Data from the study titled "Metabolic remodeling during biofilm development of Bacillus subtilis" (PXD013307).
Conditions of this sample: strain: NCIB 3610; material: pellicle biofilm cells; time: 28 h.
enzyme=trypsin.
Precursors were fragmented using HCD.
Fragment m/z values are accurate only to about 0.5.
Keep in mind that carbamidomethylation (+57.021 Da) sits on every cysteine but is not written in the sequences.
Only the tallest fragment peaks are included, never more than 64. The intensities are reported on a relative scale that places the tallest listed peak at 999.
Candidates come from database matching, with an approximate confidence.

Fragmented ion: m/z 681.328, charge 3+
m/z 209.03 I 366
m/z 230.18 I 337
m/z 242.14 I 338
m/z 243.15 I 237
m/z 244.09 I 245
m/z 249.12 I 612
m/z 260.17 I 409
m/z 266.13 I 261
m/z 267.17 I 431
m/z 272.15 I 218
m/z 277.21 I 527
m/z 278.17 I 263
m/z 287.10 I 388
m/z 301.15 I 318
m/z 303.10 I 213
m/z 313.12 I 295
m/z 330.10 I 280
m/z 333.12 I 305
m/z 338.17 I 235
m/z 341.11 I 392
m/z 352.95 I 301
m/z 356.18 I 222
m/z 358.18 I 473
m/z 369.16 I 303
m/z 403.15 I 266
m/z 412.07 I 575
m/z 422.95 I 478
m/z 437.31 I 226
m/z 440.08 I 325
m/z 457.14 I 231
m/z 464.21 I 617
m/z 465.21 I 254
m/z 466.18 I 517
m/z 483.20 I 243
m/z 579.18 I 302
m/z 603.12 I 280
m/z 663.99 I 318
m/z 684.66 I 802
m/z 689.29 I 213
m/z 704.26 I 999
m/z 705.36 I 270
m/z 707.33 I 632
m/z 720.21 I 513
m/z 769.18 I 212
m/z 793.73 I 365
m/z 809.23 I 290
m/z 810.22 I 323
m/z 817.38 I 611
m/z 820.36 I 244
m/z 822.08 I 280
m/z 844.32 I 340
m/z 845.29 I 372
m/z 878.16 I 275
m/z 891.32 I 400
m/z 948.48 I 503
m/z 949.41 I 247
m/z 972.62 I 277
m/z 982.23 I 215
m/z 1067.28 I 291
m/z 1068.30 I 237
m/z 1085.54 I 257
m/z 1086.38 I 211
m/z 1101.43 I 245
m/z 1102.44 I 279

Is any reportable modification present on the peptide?
Modifications to report: none.

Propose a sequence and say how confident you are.
1. VGDNAFAHESGIHQDGFLK - near certain

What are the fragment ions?
mz,ion
242.14,y2-H2O
244.09,a3
260.17,y2
272.15,b3
457.14,b5
464.21,y4
465.21,y4 iso1
579.18,y5
684.66,y12^2
689.29,y6-H2O
707.33,y6
720.21,y13^2
793.73,y14^2
844.32,y7
948.48,b18^2
1085.54,b11
1086.38,b11 iso1
1101.43,y10

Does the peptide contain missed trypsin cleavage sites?
Zero missed sites.

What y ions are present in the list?
y2, y4, y5, y6, y7, y10, y12, y13 and y14.

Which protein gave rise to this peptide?
2-isopropylmalate synthase (leuA, P94565), residues 287 to 305.